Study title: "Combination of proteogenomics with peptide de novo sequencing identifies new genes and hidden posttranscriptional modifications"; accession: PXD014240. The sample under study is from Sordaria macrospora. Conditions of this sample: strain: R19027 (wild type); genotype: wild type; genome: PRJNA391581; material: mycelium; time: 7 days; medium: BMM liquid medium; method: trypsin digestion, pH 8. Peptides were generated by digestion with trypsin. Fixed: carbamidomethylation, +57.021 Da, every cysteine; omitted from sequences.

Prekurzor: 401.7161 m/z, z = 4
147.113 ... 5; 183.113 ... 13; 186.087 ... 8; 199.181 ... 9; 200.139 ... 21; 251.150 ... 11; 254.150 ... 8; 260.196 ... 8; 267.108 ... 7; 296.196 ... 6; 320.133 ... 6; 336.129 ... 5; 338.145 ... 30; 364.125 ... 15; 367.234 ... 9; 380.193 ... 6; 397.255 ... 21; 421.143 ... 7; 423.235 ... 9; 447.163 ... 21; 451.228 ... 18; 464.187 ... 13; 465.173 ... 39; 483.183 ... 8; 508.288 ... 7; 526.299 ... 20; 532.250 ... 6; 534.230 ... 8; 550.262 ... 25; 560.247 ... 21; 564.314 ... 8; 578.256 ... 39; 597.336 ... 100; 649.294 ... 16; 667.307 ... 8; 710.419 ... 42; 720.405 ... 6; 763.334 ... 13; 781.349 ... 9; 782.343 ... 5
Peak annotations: [(147.113, "y1"), (260.196, "y2"), (397.255, "y3"), (526.299, "y4"), (597.336, "y5"), (710.419, "y6"), (483.183, "b4"), (667.307, "b6"), (781.349, "b7"), (508.288, "y4-H2O"), (364.125, "b3-H2O"), (465.173, "b4-H2O"), (578.256, "b5-H2O"), (649.294, "b6-H2O"), (763.334, "b7-H2O"), (186.087, "internal AN"), (251.150, "internal HL"), (267.108, "internal EH"), (320.133, "internal AEH-H2O"), (338.145, "internal AEH"), (380.193, "internal EHL"), (423.235, "internal HTLA"), (451.228, "internal LAEH")]
Candidate peptides:
#1 EDHTLANLLAEHLK | 0.99
Mass error: -0.8 ppm
Explained intensity: 70%
Backbone bonds with an ion: 9 of 13
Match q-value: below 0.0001
From protein: DNA-directed RNA polymerase RBP11-like dimerisation domain-containing protein (SMACR_02632, A0A8S9A5K0)
Location: 38-51
Organism: Sordaria macrospora
Neutral mass: 1602.835 Da